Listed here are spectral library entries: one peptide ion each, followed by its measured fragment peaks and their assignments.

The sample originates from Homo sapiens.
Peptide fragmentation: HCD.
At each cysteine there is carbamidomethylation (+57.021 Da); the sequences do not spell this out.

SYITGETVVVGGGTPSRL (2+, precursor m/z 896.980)
101.0715	0.072
105.0665	0.071
120.0813	0.145
136.0762	0.107 [imm Y]
138.0551	0.072
147.1131	0.040
175.1193	0.164
200.1399	0.189
201.1236	0.040 [internal TV]
214.1189	0.350 [internal VGG]
215.1390	0.157 [internal IT]
216.0984	0.546 [internal GGT]
221.3397	0.073
221.3533	0.207
223.1080	0.362 [a2]
228.1348	0.182
244.1663	0.040
251.1032	0.565 [b2]
288.1194	0.105 [internal TGE]
313.1150	0.039
327.2032	0.409
330.1414	0.550
364.1877	0.169 [b3]
398.2036	0.087
415.2307	0.179
440.2859	0.063
443.2251	0.311
445.2406	0.075
447.2238	0.039 [b4-H2O]
465.2347	0.171 [b4]
470.2262	0.071
472.2882	0.328 [y4]
488.2351	0.067
573.3347	0.100 [y5]
587.3055	0.078
651.2982	0.042 [b6]
660.3701	0.146
687.3798	0.231 [y7]
724.4009	0.109
734.3353	0.113 [b7-H2O]
744.4009	1.000 [y8]
788.3971	0.300
815.3978	0.065
833.4067	0.124 [b8-H2O]
843.4684	0.640 [y9]
851.4134	0.062 [b8]
860.4838	0.082
932.4710	0.099 [b9-H2O]
942.5369	0.759 [y10]
947.5170	0.121
948.4245	0.082
1034.5488	0.201
1035.4579	0.091
1035.5703	0.117
1041.6066	0.349 [y11]
1142.6554	0.419 [y12]
1149.5729	0.190
1232.6130	0.041
1250.6248	0.604
1271.6971	0.119 [y13]
1328.7201	0.278 [y14]
1349.6934	0.445
1429.7672	0.335 [y15]
1462.7745	0.042
Probability correct: 0.99

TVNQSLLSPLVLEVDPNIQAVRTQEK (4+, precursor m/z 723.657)
120.0816	0.042
129.1031	0.044 [y1-H2O]
141.1029	0.044
147.1136	0.072 [y1]
169.0985	0.034
173.1296	0.221 [a2]
183.1142	0.042 [b2-H2O]
183.1505	0.121 [internal PL-CO]
185.1656	0.077 [internal LV-CO]
201.1246	0.144 [b2]
211.1451	0.128 [internal PL]
212.1043	0.085 [internal PN]
213.1611	0.072 [internal LV]
215.1407	0.090 [internal LE-CO]
226.1195	0.034
243.1100	0.087 [internal NQ]
243.1352	0.157 [internal LE]
298.1800	0.051 [internal LSP]
310.2144	0.087 [internal PLV]
325.1878	0.049 [internal PNI]
342.2047	0.038 [internal VLE]
397.2477	0.047 [internal SPLV]
413.2305	0.064
425.2177	0.042 [b4-H2O]
461.7567	0.078
470.7622	0.037
510.3286	0.033
556.3093	0.039
563.8350	0.048
576.8336	0.036
625.3329	0.063 [b6-H2O]
633.8495	0.081 [y11-NH3 2+]
642.3605	1.000 [y11 2+]
661.3649	0.081 [y5]
684.0538	0.057
691.3560	0.037 [y12-NH3 2+]
699.8737	0.273 [y12 2+]
702.4550	0.034
739.4025	0.035 [b7-NH3]
740.3979	0.040 [y13-H2O 2+]
749.4081	0.394 [y13 2+]
756.4288	0.036 [b7]
760.4346	0.034 [y6]
804.9265	0.083 [y14-H2O 2+]
807.4388	0.040
808.4272	0.038
813.9304	0.356 [y14 2+]
825.4498	0.129 [b8-H2O]
831.4719	0.078 [y7]
843.4628	0.059 [b8]
870.4731	0.431 [y15 2+]
920.0082	0.150 [y16 2+]
942.5094	0.035 [y8-NH3]
959.5325	0.122 [y8]
977.0444	0.043
1025.0825	0.045 [y18 2+]
1025.5707	0.044
1035.5792	0.038
1036.5763	0.039 [b10-NH3]
1053.6021	0.080 [b10]
1054.5923	0.036
1152.6440	0.036
1283.7168	0.101 [y11]
1284.7017	0.062
Probability correct: 0.99